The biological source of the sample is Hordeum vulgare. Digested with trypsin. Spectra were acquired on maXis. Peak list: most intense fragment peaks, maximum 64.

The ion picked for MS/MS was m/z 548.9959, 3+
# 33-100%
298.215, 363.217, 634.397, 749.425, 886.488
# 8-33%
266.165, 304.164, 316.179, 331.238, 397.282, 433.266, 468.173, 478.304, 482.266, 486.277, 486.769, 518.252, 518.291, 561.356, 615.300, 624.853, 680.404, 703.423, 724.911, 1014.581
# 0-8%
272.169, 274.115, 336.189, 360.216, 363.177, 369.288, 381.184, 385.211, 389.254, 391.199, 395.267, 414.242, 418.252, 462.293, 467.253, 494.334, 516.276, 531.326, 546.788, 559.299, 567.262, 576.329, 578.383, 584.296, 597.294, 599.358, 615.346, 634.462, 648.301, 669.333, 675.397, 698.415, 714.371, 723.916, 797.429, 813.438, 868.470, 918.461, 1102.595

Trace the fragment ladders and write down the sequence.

Precursor m/z 548.9959 at 3+ works out to 1643.966 Da neutral mass.

y series, read from the C-terminus, starting from water plus a proton (19.018):
y ion 331.238: +312.220 = a mass that would fit R + R
y ion 478.304: +147.066 = F
y ion 634.397: +156.093 = a gap (could be R, or G + V, in either order)
y ion 749.425: +115.028 = D
y ion 886.488: +137.063 = H
y ion 1014.581: +128.093 = K
Interval from the last y ion to the full peptide (MH+): 630.39 = a gap, left open

b ladder, read from the N-terminal end, beginning with a proton (1.007):
b ion 298.215: +297.208 = a gap, left open
b ion 397.282: +99.067 = V
b ion 494.334: +97.052 = P

From b 494.334, y 1014.581 and the neutral mass: 137.07 = H

Sequence with mass gaps: [297.208 Da]VPHKHD[156.093 Da]F[312.220 Da].

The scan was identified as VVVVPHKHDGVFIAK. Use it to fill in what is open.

VVV accounts for the 297.208 gap (calc. 297.205).
GV accounts for the 156.093 gap (calc. 156.090).
IAK accounts for the 312.220 gap (calc. 312.216).
Whole peptide: calculated 1643.951 Da, measured 1643.966.

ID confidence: 99%
Matched peaks: 298.215 = b3; 634.397 = y6; 363.217 = int PHK; 749.425 = y7; 886.488 = y8; 624.853 = y11^2+; 478.304 = y4; 331.238 = y3; 266.165 = int HK; 397.282 = b4; 518.252 = int HKHD; 1014.581 = y9; 868.470 = y8-18; 369.288 = a4; 723.916 = y13^2+; 395.267 = int VVVP; 576.329 = y10^2+; 494.334 = b5